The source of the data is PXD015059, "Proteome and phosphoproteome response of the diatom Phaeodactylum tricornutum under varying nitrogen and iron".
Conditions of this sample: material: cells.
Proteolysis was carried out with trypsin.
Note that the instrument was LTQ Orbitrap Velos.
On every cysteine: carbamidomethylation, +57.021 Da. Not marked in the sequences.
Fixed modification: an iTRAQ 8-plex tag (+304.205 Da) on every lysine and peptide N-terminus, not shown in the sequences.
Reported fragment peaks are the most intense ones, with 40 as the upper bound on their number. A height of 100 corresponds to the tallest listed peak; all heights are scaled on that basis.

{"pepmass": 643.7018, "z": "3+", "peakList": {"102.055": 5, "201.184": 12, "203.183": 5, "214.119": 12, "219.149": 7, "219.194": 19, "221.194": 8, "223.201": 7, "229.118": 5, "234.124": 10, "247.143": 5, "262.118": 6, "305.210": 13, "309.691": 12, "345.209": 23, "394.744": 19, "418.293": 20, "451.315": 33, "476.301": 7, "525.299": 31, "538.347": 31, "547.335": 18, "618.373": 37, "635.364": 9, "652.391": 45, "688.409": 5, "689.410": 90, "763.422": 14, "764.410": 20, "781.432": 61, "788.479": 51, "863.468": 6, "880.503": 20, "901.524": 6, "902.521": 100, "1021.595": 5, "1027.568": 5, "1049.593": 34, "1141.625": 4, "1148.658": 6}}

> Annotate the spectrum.
y1 +K (451.32); y2 +S (538.35); y3 +N (652.39); y4 +E (781.43); y5 +V (880.50); y6 +F (1027.57); b1 +I (418.29); b2 +E (547.34); b3 +A (618.37); b4 +A (689.41); b5 +V (788.48); b6 +N (902.52); b7 +F (1049.59); b8 +V (1148.66); y3-NH3 (635.36); y4-H2O (763.42); y4-NH3 (764.41); y5-NH3 (863.47); a7 (1021.60); internal VN (214.12); internal FV-CO (219.15); internal VE (229.12); internal NF-CO (234.12); internal FV (247.14); internal NF (262.12); Imm-E (102.06); tag ion (305.21)

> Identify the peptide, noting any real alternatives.
IEAAVNFVENSK (prob. 99%)

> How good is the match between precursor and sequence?
Referenced to the computed m/z of 643.7016, the error is +0.4 ppm.